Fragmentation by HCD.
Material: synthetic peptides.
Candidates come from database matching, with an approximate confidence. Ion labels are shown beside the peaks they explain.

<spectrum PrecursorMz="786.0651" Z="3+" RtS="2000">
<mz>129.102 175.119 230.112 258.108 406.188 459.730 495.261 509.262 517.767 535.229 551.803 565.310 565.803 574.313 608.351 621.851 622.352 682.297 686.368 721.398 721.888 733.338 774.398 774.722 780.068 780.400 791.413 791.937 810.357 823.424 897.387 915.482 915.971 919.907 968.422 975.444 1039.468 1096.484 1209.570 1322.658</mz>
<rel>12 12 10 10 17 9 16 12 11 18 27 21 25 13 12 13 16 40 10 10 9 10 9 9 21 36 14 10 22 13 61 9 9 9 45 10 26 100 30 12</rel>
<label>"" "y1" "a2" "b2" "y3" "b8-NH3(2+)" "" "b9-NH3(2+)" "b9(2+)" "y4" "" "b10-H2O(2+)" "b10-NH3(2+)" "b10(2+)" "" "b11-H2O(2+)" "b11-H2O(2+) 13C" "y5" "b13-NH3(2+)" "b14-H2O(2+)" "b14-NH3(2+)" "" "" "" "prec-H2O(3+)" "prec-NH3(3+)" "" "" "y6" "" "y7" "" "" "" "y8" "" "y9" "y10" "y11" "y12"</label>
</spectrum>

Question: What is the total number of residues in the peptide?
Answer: Number of residues: 21.

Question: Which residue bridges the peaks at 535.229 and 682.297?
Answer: gap=147.068; residue=phenylalanine (F); residue mass=147.068

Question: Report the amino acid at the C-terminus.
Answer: Residue: arginine (R).

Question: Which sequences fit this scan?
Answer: QENQLHKGVLIGAASQFEAC(+57.02)R
Posterior probability: 0.99
Other possibilities: none in contention

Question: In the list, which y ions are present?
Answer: y1, y3, y4, y5, y6, y7, y8, y9, y10, y11 and y12.

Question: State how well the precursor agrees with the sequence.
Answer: By calculation the m/z is 786.0657, which means an error of -0.8 ppm.

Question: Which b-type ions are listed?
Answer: b2, b9 and b10.

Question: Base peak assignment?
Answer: The signal at m/z 1096.484 is annotated y10: the last 10 residues (GAASQFEACR), charge 1+.